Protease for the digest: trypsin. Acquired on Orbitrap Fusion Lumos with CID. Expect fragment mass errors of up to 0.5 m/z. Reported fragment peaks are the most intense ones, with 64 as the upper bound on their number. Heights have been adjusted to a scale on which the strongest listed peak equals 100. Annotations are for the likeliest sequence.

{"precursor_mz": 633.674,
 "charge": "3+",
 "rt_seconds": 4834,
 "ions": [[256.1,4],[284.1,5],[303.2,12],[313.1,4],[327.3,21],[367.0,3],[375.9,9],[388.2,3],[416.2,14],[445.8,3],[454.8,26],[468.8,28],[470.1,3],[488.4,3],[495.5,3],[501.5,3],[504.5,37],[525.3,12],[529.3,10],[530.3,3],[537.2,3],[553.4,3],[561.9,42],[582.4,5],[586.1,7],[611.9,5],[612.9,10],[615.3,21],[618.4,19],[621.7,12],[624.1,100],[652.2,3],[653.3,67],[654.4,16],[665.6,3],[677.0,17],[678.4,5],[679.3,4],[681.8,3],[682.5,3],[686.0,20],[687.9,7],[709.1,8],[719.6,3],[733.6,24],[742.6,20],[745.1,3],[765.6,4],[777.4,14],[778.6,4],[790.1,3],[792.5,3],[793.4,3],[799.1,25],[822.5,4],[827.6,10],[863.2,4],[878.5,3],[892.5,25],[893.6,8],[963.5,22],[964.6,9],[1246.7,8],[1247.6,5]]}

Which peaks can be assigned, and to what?
303.2: y3 +GAR; 416.2: y4 +L; 529.3: y5 +L; 777.4: y7 +FT; 892.5: y8 +D; 963.5: y9 +A; 1246.7: y11 +PW; 624.1: y11^2; 687.9: y12^2 +Q; 525.3: b3 +[TMT6plex]-HSA; 653.3: b4 +Q; 327.3: b4^2; 375.9: b5^2 +P; 468.8: b6^2 +W; 504.5: b7^2 +A; 561.9: b8^2 +D; 686.0: b10^2 +FT; 742.6: b11^2 +L; 799.1: b12^2 +L; 827.6: b13^2 +G; 677.0: b10-18^2; 733.6: b11-18^2; 615.3: y11-17^2 or y11-18^2; 530.3: y5 isotope; 654.4: b4 isotope; 778.6: y7 isotope; 893.6: y8 isotope; 964.6: y9 isotope; 1247.6: y11 isotope

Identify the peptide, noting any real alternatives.
[TMT6plex]-HSAQPWADFTLLGAR [99%]

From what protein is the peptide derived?
Osteoclast-associated immunoglobulin-like receptor (OSCAR, Q8IYS5), residues 174 to 188.

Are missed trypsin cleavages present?
No missed cleavages.

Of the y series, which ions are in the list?
y3, y4, y5, y7, y8, y9, y11 and y12.

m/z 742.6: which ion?
The peak at m/z 742.6 belongs to b11^2, i.e. the first 11 residues (HSAQPWADFTL), charge 2+.